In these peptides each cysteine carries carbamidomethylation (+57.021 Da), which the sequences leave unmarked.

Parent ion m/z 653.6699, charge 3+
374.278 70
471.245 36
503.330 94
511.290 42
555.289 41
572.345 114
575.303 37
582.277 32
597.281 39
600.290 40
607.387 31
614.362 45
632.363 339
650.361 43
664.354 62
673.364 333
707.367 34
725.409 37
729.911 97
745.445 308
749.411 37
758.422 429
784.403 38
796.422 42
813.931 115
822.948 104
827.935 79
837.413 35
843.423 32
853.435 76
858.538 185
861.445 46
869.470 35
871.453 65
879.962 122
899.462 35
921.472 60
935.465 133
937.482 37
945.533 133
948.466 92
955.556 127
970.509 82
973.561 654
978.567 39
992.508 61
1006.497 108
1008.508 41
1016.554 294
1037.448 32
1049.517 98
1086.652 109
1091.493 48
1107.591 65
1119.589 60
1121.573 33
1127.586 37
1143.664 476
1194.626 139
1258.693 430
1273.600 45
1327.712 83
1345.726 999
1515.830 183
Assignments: 374.28 y3 | 632.36 y5 | 745.45 y6 | 858.54 y7 | 973.56 y8 | 1086.65 y9 | 1143.66 y10 | 572.35 y10++ | 1258.69 y11 | 1345.73 y12 | 673.36 y12++ | 729.91 y13++ | 1515.83 y14 | 758.42 y14++ | 822.95 y15++ | 879.96 y16++ | 614.36 y5-H2O | 955.56 y8-H2O | 1327.71 y12-H2O | 664.35 y12-H2O++ | 749.41 y14-H2O++ | 813.93 y15-H2O++ | 871.45 y16-NH3++ | 471.25 S(fo)LIE internal
Candidates, best first:
1. AENEGLSDGLS(fo)LIEEVKK (90%)
Modified residues: formylation on S11; Formula: C83H139N21O33; Calculated monoisotopic mass: 1957.9844 Da; Bond coverage: 13 of 17; Order not fixed by the main ion series: A1-E2, V16-K18

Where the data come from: The sample material stems from Arabidopsis thaliana. Sample conditions: strain: Col-0; time: 2.5 weeks growth; medium: soil, 16 hour photoperiod. The peptides result from digestion with trypsin. These spectra were measured on Q Exactive.